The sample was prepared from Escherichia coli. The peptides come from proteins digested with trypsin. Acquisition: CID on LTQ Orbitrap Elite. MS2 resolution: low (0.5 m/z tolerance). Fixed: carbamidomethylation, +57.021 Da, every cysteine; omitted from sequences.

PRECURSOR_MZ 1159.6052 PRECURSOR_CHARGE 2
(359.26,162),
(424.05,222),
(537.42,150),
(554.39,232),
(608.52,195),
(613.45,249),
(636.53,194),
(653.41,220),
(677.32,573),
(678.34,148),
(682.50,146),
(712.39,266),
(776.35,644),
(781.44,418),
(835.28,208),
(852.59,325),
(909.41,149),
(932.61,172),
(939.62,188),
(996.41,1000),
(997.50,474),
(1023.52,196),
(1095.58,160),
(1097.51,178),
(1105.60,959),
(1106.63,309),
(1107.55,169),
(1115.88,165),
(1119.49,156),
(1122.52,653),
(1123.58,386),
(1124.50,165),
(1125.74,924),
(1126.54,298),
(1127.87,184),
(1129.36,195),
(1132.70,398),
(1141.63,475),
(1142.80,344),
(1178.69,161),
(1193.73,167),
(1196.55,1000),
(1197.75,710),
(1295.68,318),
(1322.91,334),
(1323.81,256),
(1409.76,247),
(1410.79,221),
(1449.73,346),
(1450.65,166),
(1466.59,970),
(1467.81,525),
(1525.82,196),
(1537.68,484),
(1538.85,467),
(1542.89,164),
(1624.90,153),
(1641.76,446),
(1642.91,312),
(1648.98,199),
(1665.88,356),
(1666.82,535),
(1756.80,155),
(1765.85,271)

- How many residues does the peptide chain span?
  It has 23 residues.

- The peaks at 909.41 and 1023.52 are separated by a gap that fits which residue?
  The interval measures 114.11 and matches asparagine (N), residue mass 114.04.

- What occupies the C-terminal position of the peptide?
  Arginine, i.e. R.

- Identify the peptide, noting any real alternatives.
  QVAAALVQAGNVAEGYVNGM[+15.9949]LAR
Match probability: 99%

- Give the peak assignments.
  359.26	y3
424.05	b5-NH3
537.42	b6-NH3
554.39	b6
636.53	b7-NH3
653.41	b7
677.32	y6
678.34	y6 isotope
776.35	y7
781.44	b8
835.28	b9-NH3
852.59	b9
909.41	b10
939.62	y8 or y18++
996.41	y9
997.50	y9 isotope
1023.52	b11
1095.58	y22++
1122.52	b12
1123.58	b12 isotope
1125.74	y10
1193.73	b13
1196.55	y11
1295.68	y12
1322.91	b14
1323.81	b14 isotope
1409.76	y13
1410.79	y13 isotope
1466.59	y14
1525.82	b16-NH3
1537.68	y15
1538.85	y15 isotope
1542.89	b16
1624.90	b17-NH3
1641.76	b17
1642.91	b17 isotope
1665.88	y16

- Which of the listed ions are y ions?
  y3, y6, y7, y9, y10, y11, y12, y13, y14, y15, y16 and y22.

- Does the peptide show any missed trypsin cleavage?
  None were missed.

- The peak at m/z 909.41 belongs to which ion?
  Ion b10 is the peak at m/z 909.41: the first 10 residues (QVAAALVQAG), charge 1+.